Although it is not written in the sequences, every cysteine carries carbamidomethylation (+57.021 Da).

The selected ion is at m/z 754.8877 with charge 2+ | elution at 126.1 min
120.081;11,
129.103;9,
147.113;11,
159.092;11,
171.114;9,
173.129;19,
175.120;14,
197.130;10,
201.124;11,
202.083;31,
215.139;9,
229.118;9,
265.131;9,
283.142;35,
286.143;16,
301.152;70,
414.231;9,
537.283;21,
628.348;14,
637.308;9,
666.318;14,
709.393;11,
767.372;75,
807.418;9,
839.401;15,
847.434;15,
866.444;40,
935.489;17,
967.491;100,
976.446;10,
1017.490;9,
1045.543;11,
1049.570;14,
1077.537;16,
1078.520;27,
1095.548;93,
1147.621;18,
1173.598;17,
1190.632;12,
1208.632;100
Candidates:
1. NSVLQTVTETFNR, 0.99
Chemical formula: C64H105N19O23 | Error: -1.5 ppm | Intensity explained: 72% | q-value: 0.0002 | Protein match: Histidine--tRNA ligase (hars-1, P34183) | Protein's organism: Caenorhabditis elegans | Measured neutral mass: 1507.761 Da
Annotated peaks: 120.081 = immonium F, 173.129 = int(TV-CO), 175.120 = y1, 201.124 = int(TV), 202.083 = b2, 283.142 = b3-H2O, 301.152 = b3, 537.283 = y4, 666.318 = y5, 767.372 = y6, 866.444 = y7, 967.491 = y8, 1077.537 = y9-H2O, 1078.520 = y9-NH3, 1095.548 = y9, 1190.632 = y10-H2O, 1208.632 = y10

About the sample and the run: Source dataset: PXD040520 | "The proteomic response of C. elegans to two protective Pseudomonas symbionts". Sample from Caenorhabditis elegans. Experimental condition: material: whole body; genotype: wild type; treatment: Pseudomonas lurida MYb11; time: 12 h post L4 (young adult); medium: peptone-free medium plates. The enzyme used for digestion was trypsin. Acquired on Orbitrap Fusion Lumos with HCD.